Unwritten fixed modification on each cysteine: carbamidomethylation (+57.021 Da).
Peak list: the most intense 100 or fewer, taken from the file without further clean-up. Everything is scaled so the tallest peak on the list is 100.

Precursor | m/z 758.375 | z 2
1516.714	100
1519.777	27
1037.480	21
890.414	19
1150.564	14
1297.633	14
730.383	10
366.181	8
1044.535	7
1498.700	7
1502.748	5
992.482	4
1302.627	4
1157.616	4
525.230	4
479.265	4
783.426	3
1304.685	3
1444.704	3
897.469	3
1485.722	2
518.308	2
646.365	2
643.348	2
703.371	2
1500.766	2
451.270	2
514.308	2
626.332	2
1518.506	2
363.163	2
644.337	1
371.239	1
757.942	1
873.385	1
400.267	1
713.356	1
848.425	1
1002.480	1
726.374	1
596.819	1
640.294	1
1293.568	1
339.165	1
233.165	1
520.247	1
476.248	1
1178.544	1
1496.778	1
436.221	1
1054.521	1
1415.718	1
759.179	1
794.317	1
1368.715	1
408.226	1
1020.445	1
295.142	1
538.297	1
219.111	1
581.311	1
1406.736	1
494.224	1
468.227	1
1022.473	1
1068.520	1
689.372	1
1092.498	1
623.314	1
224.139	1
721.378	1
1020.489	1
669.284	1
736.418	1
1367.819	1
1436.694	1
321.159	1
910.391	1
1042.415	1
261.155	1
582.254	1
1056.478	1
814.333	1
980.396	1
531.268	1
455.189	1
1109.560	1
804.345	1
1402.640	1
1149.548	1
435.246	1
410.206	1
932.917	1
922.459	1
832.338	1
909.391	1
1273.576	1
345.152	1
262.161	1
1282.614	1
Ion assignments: 219.11 -> b2 | 366.18 -> b3 | 400.27 -> y3 | 408.23 -> internal-FFL | 451.27 -> a4 | 479.27 -> b4 | 514.31 -> y4 | 626.33 -> b5 | 643.35 -> y5 | 713.36 -> y6-NH3 | 730.38 -> y6 | 890.41 -> y7 | 1020.45 -> y8-NH3 | 1037.48 -> y8 | 1150.56 -> y9 | 1297.63 -> y10 | 1444.70 -> y11
Possible peptides:
1. AFFLFCSENRPK (prob. 99%)
PTMs: only the fixed ones
Molecular formula: C70H102N18O18S
Calculated mass: 1514.7340 Da
Intensity explained: 31%
Bond coverage: 9 of 11
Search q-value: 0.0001
Species: Mus musculus
Stretches of unproven order: R10-K12

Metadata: Species sampled: Mus musculus. Experimental condition: treatment: proximity-dependent biotinylation of Lima1 interactors; extract: anti-biotin antibody enrichment of biotinylated peptides. Protease used: trypsin. Source instrument: timsTOF Pro. Fragment peaks have been charge-reduced to 1+ wherever their charge could be determined.